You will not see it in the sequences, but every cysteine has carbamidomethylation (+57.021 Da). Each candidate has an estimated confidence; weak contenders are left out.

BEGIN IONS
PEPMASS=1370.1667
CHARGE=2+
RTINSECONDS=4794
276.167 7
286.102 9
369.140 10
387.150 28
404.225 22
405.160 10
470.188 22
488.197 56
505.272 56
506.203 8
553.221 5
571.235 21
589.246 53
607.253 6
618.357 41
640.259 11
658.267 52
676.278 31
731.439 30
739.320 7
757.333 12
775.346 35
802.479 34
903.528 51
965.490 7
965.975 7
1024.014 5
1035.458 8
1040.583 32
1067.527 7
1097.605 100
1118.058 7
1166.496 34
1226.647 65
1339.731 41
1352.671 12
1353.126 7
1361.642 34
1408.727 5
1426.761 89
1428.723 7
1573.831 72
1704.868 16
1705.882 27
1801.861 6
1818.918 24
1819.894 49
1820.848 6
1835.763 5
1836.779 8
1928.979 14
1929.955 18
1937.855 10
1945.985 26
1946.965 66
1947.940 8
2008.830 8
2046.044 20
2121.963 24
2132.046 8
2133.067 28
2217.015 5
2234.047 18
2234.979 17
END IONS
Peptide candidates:
  (+42.01)-SSSTTTSVQNMFSLEGHTALITGATR | confident
PTMs: acetylation on the N-terminus
Monoisotopic mass: 2738.3181 Da
Mass error: +0.3 ppm
Cleavages seen: 20 of 25
Source protein: Ketoreductase domain-containing protein (SMACR_06813, A0A8S8ZPS9)
Protein positions: 2-27
Species: Sordaria macrospora
Residues the ladder does not order: S1-T4, G23-A24, T25-R26
Matched peaks: {"276.17": "y2", "286.10": "b3-H2O", "387.15": "b4-H2O", "404.23": "y4", "405.16": "b4", "488.20": "b5-H2O", "505.27": "y5", "506.20": "b5", "589.25": "b6-H2O", "607.25": "b6", "618.36": "y6", "676.28": "b7-H2O", "731.44": "y7", "775.35": "b8-H2O", "802.48": "y8", "903.53": "y9", "1035.46": "b10", "1040.58": "y10", "1097.61": "y11", "1166.50": "b11", "1226.65": "y12", "1339.73": "y13", "1361.64": "precursor-NH3^2", "1426.76": "y14", "1573.83": "y15", "1704.87": "y16", "1705.88": "y16 iso1", "1818.92": "y17", "1928.98": "y18-H2O", "1929.96": "y18-NH3", "1937.86": "b18", "1946.97": "y18", "2046.04": "y19", "2121.96": "b20", "2133.07": "y20"}

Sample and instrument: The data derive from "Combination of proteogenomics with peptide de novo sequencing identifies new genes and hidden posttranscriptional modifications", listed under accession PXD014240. The sample under study is from Sordaria macrospora. Recorded for this sample: strain: R19027 (wild type); genotype: wild type; genome: PRJNA391581; material: mycelium; time: 7 days; medium: BMM liquid medium; method: trypsin digestion, pH 8. The enzyme used for digestion was trypsin.